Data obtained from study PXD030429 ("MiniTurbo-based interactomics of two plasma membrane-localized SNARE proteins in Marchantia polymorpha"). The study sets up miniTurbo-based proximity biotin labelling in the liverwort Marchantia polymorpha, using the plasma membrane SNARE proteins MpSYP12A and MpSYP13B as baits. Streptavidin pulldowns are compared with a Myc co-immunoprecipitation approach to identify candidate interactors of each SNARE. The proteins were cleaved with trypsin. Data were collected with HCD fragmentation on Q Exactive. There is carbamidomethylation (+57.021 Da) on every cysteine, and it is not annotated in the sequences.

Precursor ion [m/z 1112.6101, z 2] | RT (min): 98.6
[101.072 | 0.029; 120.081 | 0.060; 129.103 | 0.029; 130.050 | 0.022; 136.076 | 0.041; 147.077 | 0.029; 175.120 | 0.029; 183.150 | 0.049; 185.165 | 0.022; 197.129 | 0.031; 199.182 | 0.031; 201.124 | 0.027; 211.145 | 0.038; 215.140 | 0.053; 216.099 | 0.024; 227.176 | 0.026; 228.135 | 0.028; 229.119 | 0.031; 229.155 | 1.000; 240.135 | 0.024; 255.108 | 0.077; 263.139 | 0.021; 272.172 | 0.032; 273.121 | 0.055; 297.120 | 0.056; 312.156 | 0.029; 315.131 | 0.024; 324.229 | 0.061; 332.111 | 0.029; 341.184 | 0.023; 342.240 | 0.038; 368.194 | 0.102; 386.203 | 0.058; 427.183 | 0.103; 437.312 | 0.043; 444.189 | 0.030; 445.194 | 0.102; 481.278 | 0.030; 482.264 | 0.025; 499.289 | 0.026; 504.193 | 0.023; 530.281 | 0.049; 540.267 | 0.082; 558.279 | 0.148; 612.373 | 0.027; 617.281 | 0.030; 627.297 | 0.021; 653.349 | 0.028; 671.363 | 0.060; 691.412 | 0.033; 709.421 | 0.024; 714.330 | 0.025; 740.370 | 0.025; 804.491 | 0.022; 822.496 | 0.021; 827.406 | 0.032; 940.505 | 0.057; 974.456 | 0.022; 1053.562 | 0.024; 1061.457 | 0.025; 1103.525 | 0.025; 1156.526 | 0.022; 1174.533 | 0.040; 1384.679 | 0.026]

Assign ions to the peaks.
y2 at 229.155, y3 at 342.240, b2 at 229.119, b4 at 445.194, b5 at 558.279, b6 at 671.363, b10 at 1103.525, b13 at 1384.679, y2-H2O at 211.145, y3-H2O at 324.229, y7-H2O at 709.421, b4-H2O at 427.183, b5-H2O at 540.267, b6-H2O at 653.349, b11-H2O at 1156.526, a2 at 201.124, a5 at 530.281, int TI-H2O at 197.129, int II-CO at 199.182, int TI at 215.140, int NT at 216.099, int II at 227.176, int GNT-H2O at 255.108, int GNT at 273.121, int DDT at 332.111, int IGNT at 386.203, int PILI at 437.312

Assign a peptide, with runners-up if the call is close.
LDDTIISSEEAPILIGNTLPL
Chance of being right: 90%

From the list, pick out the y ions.
y2 and y3.

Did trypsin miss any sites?
It has none.

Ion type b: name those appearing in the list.
b2, b4, b5, b6, b10 and b13.